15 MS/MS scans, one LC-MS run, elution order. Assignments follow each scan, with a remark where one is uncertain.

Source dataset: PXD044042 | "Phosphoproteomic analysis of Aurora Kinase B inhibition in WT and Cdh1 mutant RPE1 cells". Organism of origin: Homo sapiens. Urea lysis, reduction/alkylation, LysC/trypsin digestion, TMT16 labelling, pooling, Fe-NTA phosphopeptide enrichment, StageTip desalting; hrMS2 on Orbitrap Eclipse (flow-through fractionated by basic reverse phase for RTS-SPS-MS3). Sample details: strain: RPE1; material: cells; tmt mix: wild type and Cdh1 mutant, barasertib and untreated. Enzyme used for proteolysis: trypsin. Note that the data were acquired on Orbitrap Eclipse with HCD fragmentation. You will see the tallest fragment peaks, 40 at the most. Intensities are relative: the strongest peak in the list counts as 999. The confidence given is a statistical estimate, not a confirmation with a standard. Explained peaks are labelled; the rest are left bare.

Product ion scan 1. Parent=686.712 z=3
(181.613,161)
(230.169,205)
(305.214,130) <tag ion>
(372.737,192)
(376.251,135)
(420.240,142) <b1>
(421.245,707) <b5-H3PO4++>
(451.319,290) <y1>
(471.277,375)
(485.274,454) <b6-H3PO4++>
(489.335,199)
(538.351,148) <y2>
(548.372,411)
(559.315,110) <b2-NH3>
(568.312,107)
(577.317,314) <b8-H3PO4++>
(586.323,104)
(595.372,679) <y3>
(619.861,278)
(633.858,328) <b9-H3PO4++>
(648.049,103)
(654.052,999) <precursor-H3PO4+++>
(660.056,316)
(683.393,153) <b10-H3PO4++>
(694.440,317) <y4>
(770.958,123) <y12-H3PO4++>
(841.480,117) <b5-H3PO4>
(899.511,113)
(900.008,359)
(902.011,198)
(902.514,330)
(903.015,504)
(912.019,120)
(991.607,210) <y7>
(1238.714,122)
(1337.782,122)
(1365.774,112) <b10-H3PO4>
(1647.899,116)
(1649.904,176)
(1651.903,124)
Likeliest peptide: (+304.21)-DRPVS(+79.97)QPSLVGSK(+304.21)
Match confidence: secure, 99%
Mods: a TMTpro tag on the N-terminus, phosphorylation on S5 and a TMTpro tag on K13 | Neutral mass: 2057.114 Da

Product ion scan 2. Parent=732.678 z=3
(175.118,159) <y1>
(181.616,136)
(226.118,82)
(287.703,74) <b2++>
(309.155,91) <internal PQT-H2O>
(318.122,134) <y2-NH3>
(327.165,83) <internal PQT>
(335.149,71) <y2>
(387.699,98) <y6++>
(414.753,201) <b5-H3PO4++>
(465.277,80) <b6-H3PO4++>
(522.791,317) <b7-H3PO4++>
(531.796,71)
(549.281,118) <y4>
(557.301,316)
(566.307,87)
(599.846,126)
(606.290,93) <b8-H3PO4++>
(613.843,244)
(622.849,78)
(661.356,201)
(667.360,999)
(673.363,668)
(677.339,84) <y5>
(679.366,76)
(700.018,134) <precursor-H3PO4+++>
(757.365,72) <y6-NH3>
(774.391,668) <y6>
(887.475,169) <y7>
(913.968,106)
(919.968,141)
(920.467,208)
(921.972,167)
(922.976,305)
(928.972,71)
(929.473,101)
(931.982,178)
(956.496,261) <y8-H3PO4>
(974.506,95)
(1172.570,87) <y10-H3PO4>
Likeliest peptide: (+304.21)-LRGQS(+79.97)TDS(+79.97)LPQTIC(+57.02)R
Match confidence: secure, 98%
Mods: a TMTpro tag on the N-terminus, phosphorylation on S5, phosphorylation on S8 and carbamidomethylation on C14 | Neutral mass: 2195.012 Da

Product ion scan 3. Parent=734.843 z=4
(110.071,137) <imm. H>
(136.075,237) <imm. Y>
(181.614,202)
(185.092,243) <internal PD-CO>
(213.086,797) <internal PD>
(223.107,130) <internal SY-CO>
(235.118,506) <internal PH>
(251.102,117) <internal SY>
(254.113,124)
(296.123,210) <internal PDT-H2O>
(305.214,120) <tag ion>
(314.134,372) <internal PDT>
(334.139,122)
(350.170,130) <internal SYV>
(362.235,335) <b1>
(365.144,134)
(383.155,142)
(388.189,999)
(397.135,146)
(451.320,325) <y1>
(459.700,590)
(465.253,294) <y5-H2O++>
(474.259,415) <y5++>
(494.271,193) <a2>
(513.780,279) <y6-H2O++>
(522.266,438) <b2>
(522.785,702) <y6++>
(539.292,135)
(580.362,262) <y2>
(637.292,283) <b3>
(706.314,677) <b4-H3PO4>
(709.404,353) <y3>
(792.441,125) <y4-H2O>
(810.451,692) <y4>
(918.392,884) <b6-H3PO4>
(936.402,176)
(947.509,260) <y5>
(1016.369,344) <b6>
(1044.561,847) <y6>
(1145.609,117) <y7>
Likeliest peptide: (+304.21)-GC(+57.02)DS(+79.97)PDPDTSYVLTPHTEEK(+304.21)
Match confidence: secure, 99%
Mods: a TMTpro tag on the N-terminus, carbamidomethylation on C2, phosphorylation on S4 and a TMTpro tag on K20 | Neutral mass: 2935.343 Da

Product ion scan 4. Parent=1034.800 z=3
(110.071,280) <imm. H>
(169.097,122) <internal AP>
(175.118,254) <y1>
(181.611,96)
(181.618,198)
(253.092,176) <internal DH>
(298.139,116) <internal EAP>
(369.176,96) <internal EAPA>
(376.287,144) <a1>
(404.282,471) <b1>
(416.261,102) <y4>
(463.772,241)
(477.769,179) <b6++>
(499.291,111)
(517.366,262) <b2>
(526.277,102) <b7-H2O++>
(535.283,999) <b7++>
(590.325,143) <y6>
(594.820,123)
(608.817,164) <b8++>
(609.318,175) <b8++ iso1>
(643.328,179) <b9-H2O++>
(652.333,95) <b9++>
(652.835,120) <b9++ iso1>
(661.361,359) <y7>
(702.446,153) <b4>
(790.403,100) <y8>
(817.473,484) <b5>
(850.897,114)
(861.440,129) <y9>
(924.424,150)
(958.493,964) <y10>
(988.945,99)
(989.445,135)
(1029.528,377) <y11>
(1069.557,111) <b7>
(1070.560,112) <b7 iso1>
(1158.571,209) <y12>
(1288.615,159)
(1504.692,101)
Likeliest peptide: (+304.21)-VIGQDHDFSESS(+79.97)EEEAPAEASSGALR
Match confidence: uncertain, 40%
Other possibilities: (+304.21)-VIGQDHDFSES(+79.97)SEEEAPAEASSGALR (outside chance, 35%); (+304.21)-VIGQDHDFS(+79.97)ESSEEEAPAEASSGALR (outside chance, 25%)
Localization is not certain.
Neutral mass: 3101.378 Da

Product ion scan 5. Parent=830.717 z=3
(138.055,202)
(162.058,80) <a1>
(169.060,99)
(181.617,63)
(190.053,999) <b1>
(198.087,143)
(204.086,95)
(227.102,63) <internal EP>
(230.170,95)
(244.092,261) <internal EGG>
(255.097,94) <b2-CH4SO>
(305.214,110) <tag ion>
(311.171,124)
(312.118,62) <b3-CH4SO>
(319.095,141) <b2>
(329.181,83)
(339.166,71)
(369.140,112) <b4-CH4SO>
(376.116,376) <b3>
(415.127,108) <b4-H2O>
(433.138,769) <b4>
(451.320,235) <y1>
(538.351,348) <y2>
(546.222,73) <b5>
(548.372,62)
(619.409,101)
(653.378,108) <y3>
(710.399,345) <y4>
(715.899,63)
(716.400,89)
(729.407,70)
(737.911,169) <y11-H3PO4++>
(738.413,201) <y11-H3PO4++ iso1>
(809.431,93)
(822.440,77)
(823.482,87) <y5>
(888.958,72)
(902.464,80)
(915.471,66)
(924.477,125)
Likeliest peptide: (+42.01)-M(+15.99)EGGLADGEPDRTS(+79.97)LLGDSK(+304.21)
Match confidence: favoured, 70%
Other possibilities: (+42.01)-M(+15.99)EGGLADGEPDRT(+79.97)SLLGDSK(+304.21) (outside chance, 30%)
Localization is not certain.
Neutral mass: 2489.129 Da

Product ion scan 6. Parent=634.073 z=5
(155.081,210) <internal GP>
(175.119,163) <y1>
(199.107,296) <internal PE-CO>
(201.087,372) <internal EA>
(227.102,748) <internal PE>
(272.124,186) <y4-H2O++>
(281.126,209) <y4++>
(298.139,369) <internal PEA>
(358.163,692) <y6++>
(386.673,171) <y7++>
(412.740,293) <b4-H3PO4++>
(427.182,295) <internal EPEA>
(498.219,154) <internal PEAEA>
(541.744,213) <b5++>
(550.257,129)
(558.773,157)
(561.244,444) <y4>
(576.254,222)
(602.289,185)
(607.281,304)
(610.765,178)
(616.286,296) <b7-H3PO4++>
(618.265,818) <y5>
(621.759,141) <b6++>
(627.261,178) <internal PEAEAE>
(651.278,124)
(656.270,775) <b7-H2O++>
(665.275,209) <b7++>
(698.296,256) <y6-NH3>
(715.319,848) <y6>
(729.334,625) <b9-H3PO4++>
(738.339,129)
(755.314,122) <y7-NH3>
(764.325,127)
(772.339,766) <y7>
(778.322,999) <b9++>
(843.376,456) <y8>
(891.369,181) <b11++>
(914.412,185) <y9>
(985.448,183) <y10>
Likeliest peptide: (+304.21)-RFS(+79.97)FC(+57.02)C(+57.02)SPEPEAEAEAAAGPGPC(+57.02)ER
Match confidence: secure, 98%
Mods: a TMTpro tag on the N-terminus, phosphorylation on S3, carbamidomethylation on C5, carbamidomethylation on C6 and carbamidomethylation on C23 | Neutral mass: 3165.329 Da

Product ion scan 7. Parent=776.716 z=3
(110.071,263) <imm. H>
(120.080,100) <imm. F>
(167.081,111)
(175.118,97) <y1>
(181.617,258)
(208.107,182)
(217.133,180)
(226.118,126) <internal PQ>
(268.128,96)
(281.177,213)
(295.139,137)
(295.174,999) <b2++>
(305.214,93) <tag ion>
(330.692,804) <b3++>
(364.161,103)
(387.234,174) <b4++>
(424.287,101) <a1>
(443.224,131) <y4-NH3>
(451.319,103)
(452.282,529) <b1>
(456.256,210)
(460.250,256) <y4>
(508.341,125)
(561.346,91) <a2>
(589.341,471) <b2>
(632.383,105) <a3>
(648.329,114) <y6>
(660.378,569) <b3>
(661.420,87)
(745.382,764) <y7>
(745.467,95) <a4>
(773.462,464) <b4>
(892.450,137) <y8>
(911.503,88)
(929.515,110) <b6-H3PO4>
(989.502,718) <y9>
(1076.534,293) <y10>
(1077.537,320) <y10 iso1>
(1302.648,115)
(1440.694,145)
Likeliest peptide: (+304.21)-FHALSS(+79.97)PQSPFPSTPTSR
Match confidence: favoured, 80%
Other possibilities: (+304.21)-FHALS(+79.97)SPQSPFPSTPTSR (outside chance, 15%)
Localization is not certain.
Neutral mass: 2327.126 Da

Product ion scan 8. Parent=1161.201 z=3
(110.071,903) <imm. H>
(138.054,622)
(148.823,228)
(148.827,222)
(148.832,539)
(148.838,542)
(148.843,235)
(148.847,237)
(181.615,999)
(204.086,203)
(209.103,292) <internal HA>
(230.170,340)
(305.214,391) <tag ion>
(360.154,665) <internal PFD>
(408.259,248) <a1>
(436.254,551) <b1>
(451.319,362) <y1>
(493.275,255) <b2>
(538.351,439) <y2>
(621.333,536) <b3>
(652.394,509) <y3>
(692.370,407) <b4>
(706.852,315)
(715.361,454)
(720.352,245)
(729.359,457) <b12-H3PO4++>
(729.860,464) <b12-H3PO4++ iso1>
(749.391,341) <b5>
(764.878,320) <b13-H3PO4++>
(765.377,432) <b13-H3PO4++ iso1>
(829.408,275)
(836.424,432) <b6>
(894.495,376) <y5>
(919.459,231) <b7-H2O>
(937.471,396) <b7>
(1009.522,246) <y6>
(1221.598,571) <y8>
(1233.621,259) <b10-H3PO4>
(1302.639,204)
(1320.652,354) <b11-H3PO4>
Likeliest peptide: (+304.21)-MGQAGSTIS(+79.97)NSHAQPFDFPDDNQNSK(+304.21)
Match confidence: probable, 85%
Other possibilities: (+304.21)-MGQAGSTISNS(+79.97)HAQPFDFPDDNQNSK(+304.21) (outside chance, 15%)
Localization is not certain.
Mods: a TMTpro tag on the N-terminus, phosphorylation on S9 and a TMTpro tag on K26 | Neutral mass: 3480.581 Da

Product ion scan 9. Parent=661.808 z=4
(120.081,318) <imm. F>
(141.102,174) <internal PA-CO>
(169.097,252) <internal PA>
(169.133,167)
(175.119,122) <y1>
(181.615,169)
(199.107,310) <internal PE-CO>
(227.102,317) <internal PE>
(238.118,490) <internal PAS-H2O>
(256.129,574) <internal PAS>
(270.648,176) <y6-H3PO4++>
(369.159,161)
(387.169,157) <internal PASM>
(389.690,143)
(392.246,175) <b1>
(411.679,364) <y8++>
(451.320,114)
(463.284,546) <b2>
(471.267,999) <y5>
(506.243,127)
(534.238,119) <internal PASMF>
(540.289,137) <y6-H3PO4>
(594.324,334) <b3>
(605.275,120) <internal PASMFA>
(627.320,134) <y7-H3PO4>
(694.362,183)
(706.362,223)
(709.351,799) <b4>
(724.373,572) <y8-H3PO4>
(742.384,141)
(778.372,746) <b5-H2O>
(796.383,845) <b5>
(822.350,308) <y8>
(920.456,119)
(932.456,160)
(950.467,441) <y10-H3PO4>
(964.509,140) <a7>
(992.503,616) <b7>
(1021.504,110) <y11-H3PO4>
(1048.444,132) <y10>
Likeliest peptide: (+304.21)-SAMDSPVPASMFAPEPSS(+79.97)PGAAR
Match confidence: secure, 99%
Mods: a TMTpro tag on the N-terminus and phosphorylation on S18 | Neutral mass: 2643.203 Da

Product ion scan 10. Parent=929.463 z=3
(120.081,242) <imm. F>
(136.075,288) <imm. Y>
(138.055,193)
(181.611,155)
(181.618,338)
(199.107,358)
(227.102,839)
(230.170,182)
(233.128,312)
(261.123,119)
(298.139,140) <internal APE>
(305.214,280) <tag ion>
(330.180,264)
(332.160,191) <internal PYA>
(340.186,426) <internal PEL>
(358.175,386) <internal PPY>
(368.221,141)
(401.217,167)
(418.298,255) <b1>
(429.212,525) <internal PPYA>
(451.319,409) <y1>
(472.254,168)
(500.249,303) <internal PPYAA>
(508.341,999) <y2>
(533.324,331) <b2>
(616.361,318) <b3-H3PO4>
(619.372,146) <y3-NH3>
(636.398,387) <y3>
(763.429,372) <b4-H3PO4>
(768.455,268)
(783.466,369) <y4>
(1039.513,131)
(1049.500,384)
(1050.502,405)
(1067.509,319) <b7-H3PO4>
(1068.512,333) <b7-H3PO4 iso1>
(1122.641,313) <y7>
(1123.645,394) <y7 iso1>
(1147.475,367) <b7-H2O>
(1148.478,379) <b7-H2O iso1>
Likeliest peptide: (+304.21)-LDT(+79.97)FC(+57.02)GSPPYAAPELFQGK(+304.21)
Match confidence: probable, 95%
Mods: a TMTpro tag on the N-terminus, phosphorylation on T3, carbamidomethylation on C5 and a TMTpro tag on K19 | Neutral mass: 2785.367 Da

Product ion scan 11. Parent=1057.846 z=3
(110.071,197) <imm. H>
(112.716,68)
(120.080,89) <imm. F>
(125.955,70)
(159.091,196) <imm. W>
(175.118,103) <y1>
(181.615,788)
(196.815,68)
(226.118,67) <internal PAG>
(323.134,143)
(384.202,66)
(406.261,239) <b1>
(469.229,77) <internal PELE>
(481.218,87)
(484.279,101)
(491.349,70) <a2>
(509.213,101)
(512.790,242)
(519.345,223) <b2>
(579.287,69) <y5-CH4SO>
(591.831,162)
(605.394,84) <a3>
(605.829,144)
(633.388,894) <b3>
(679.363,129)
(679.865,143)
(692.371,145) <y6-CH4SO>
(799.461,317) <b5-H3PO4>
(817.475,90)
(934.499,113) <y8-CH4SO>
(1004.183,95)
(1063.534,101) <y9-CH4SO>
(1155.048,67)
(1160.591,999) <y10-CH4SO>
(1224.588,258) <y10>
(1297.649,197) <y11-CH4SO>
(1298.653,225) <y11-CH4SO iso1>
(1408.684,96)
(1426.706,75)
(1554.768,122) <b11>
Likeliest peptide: (+304.21)-TLNPS(+79.97)PAGWFVQQHPELELM(+15.99)SSFR
Match confidence: probable, 90%
Mods: a TMTpro tag on the N-terminus, phosphorylation on S5 and oxidation on M20 | Neutral mass: 3170.516 Da

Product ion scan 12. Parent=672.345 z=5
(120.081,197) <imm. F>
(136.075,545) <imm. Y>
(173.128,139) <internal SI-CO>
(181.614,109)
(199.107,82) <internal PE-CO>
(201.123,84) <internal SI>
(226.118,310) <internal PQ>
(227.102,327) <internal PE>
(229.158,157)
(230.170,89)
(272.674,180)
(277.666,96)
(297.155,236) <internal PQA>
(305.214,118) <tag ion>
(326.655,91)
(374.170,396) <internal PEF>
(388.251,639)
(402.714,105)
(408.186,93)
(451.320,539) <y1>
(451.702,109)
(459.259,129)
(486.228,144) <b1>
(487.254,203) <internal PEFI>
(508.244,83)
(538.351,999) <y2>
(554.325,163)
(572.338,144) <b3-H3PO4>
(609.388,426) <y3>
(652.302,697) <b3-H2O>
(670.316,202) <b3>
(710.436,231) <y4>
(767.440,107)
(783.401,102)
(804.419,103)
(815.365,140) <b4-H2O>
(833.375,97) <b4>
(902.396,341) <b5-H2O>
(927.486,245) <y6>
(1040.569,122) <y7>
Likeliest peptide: (+304.21)-T(+79.97)PSYSISSTLNPQAPEFILGC(+57.02)TASK(+304.21)
Match confidence: probable, 90%
Mods: a TMTpro tag on the N-terminus, phosphorylation on T1, carbamidomethylation on C21 and a TMTpro tag on K25 | Neutral mass: 3356.689 Da

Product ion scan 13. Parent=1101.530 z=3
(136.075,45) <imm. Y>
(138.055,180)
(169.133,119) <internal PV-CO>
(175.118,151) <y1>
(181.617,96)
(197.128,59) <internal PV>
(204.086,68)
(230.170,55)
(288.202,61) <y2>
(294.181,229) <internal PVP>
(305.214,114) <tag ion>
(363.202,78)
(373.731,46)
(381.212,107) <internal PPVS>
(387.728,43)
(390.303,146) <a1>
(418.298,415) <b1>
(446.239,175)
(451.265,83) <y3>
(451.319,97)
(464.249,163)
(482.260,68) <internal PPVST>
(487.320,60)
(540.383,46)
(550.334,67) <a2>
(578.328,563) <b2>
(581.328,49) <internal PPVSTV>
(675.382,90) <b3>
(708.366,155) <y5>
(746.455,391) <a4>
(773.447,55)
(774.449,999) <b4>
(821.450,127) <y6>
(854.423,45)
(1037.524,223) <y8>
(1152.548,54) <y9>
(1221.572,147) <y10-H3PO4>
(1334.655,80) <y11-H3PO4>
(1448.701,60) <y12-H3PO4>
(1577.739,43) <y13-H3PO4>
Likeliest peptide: (+304.21)-IC(+57.02)PVPPVSTVTGDENIS(+79.97)DSEIEQYLR
Match confidence: secure, 98%
Mods: a TMTpro tag on the N-terminus, carbamidomethylation on C2 and phosphorylation on S17 | Neutral mass: 3301.568 Da

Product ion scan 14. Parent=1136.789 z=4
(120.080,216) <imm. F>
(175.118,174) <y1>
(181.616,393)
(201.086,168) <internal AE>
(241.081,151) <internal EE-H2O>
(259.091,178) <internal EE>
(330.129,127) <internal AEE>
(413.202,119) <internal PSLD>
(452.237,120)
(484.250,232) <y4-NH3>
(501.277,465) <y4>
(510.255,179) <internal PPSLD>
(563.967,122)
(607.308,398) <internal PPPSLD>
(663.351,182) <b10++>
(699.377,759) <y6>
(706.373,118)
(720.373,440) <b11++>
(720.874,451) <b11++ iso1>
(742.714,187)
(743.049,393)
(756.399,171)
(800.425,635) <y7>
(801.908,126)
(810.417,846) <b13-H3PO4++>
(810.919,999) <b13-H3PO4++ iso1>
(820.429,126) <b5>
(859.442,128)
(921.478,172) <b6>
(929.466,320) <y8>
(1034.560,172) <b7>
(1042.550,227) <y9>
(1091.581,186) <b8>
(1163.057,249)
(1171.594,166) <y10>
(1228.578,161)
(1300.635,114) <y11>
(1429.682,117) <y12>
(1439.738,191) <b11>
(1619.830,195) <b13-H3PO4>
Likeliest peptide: (+304.21)-GLGC(+57.02)QTLGPHNPT(+79.97)PPPSLDMFAEELAEEELETPTPTQR
Match confidence: probable, 85%
Other possibilities: something else (outside chance, 15%)
Mods: a TMTpro tag on the N-terminus, carbamidomethylation on C4 and phosphorylation on T13 | Neutral mass: 4543.127 Da

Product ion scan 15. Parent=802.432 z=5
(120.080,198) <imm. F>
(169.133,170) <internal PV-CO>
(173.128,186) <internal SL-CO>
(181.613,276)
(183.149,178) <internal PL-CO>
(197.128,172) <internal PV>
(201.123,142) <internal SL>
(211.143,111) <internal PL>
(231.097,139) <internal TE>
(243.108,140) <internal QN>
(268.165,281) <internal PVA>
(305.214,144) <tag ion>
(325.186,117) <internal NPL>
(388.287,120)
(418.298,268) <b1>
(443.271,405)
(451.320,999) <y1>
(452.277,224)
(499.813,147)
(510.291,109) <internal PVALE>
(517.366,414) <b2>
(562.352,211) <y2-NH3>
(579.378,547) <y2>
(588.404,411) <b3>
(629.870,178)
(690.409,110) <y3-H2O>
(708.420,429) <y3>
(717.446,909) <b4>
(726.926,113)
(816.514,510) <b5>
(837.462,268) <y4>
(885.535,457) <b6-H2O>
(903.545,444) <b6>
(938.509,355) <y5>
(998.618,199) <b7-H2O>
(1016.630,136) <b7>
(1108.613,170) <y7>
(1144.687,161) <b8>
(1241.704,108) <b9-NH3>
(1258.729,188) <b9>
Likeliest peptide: (+304.21)-LVAEVSLQNPLPVALEGC(+57.02)TFTVEGAGLTEEQK(+304.21)
Match confidence: probable, 90%
Mods: a TMTpro tag on the N-terminus, carbamidomethylation on C18 and a TMTpro tag on K32 | Neutral mass: 4007.124 Da